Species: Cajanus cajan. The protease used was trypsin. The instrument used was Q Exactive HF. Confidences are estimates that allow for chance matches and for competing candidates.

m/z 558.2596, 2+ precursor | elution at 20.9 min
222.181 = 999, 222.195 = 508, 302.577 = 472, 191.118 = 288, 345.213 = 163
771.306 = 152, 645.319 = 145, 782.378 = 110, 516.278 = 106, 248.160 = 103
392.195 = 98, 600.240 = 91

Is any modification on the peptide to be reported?
Nope.

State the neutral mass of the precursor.
First m/z − 1.00728, then × 2: 1114.505 Da.

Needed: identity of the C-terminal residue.
Lysine [K].

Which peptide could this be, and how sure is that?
{"AFDHEGNPTK": "99%"}

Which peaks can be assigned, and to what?
191.118 a2, 345.213 y3, 771.306 b7, 645.319 y6, 782.378 y7, 516.278 y5, 248.160 y2, 600.240 b5

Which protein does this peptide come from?
glycine--tRNA ligase (KK1_014330, A0A151SVV5), residues 462 to 471.

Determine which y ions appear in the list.
y2, y3, y5, y6 and y7.

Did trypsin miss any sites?
No, none.

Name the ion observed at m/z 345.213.
m/z 345.213 corresponds to y3, i.e. the last 3 residues (PTK), charge 1+.